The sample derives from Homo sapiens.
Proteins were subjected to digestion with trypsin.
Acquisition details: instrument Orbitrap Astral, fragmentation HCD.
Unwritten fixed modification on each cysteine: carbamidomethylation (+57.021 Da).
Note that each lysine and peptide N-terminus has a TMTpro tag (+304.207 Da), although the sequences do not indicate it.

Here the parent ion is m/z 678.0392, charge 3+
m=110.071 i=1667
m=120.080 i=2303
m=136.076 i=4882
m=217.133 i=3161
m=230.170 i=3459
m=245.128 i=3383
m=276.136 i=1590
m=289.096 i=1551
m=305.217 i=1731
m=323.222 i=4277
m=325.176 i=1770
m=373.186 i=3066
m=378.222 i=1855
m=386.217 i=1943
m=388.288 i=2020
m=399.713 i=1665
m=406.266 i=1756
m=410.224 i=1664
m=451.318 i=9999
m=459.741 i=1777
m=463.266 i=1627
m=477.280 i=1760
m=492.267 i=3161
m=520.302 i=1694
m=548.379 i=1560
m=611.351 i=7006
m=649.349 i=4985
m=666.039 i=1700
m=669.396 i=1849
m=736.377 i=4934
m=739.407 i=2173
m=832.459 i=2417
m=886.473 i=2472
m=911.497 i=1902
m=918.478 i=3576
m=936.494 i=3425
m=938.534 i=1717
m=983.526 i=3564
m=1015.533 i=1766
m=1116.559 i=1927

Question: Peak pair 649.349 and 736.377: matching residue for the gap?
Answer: Gap: 87.028 | Match: serine (S) | Residue mass: 87.032

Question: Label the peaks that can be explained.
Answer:
451.318: y1
611.351: y2
649.349: b3
736.377: b4
918.478: b6-H2O
983.526: y5
936.494: b6
245.128: internal PF
217.133: internal PF-CO
492.267: y5^2
373.186: internal PFQ
886.473: y4
120.080: immonium F
739.407: y3
406.266: b1
520.302: b2
289.096: internal QC

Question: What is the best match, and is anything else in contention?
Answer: TNESISLPFQCK
Match probability: 99%

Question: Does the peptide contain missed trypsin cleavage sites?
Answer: Missed cleavages: none.

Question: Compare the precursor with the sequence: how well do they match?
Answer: The theoretical value, m/z 678.0391, yields a relative error of +0.1 ppm.

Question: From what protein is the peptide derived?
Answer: GRB2-associated and regulator of MAPK protein 1 (GAREM1, Q9H706), residues 205 to 216.